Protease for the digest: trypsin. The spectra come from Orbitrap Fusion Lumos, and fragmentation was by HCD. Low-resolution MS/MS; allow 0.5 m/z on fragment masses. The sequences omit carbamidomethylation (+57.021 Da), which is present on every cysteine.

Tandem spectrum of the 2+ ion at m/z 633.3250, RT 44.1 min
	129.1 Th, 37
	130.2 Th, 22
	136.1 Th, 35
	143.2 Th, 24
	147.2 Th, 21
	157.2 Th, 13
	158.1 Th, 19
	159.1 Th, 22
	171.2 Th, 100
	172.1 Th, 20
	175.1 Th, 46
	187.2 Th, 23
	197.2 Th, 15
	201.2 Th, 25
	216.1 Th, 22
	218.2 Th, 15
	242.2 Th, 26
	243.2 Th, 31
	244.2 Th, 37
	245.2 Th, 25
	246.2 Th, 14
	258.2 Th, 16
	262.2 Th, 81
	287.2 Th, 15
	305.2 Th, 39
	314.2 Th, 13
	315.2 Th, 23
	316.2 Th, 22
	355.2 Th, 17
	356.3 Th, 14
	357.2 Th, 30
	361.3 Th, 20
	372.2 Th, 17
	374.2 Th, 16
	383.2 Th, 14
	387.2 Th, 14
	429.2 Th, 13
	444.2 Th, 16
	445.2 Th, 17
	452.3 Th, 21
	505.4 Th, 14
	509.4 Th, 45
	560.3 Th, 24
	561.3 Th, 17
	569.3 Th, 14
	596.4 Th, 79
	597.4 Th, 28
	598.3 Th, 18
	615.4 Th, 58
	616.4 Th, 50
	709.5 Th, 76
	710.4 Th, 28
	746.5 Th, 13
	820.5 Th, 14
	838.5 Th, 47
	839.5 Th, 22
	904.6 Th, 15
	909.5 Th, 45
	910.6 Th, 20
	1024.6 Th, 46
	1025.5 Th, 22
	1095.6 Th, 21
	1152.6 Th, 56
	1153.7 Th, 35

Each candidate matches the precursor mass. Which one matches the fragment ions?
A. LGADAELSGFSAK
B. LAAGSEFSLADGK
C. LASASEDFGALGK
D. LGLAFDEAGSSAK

It is A, LGADAELSGFSAK. Ion types: b and y; matched: 16 for A, 3 for B, 3 for C and 8 for D.

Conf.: confident
Peak annotations: y1 at 147.2; y2 at 218.2; y3 at 305.2; y4 at 452.3; y5 at 509.4; y6 at 596.4; y7 at 709.5; y7 2+ at 355.2; y8 at 838.5; y9 at 909.5; y10 at 1024.6; y11 at 1095.6; y12 at 1152.6; b2 at 171.2; b3 at 242.2; b4 at 357.2; y1-H2O at 129.1; y2-NH3 at 201.2; y3-H2O at 287.2; y8-H2O at 820.5; a2 at 143.2; y6 M+1 at 597.4; y7 M+1 at 710.4; y8 M+1 at 839.5; y9 M+1 at 910.6; y10 M+1 at 1025.5; y12 M+1 at 1153.7